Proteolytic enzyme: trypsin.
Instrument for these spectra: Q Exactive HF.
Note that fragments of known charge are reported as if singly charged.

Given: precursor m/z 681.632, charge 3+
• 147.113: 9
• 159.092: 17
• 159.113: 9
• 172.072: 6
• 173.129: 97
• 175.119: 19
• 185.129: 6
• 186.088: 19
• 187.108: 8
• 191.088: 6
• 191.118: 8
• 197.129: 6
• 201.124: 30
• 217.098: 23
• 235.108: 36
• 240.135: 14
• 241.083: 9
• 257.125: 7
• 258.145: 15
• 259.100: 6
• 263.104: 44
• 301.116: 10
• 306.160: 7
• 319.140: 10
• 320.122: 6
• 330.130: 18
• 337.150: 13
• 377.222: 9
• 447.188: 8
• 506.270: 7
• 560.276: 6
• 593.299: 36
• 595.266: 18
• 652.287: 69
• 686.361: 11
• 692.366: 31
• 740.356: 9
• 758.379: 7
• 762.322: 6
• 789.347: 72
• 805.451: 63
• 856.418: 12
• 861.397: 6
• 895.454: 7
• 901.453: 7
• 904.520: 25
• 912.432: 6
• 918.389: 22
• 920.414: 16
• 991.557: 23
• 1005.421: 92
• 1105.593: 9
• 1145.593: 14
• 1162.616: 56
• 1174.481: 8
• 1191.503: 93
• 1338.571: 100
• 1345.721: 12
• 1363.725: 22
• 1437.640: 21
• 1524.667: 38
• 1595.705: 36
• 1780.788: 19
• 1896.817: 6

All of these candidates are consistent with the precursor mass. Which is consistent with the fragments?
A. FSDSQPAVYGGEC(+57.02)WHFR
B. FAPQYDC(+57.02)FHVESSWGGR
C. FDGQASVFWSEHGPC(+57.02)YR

Option C.

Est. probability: 0.99
Fragment annotation: 159.092 -> W immonium, 159.113 -> int(SV-28), 175.119 -> y1, 186.088 -> int(GQ), 187.108 -> int(SV), 235.108 -> a2, 240.135 -> int(ASV-18), 257.125 -> int(GQA), 258.145 -> int(ASV), 263.104 -> b2, 301.116 -> int(DGQ), 320.122 -> b3, 595.266 -> y4, 652.287 -> y5, 789.347 -> y6, 918.389 -> y7, 1005.421 -> y8, 1174.481 -> y9-17, 1191.503 -> y9, 1338.571 -> y10, 1437.640 -> y11, 1524.667 -> y12, 1595.705 -> y13, 1780.788 -> y15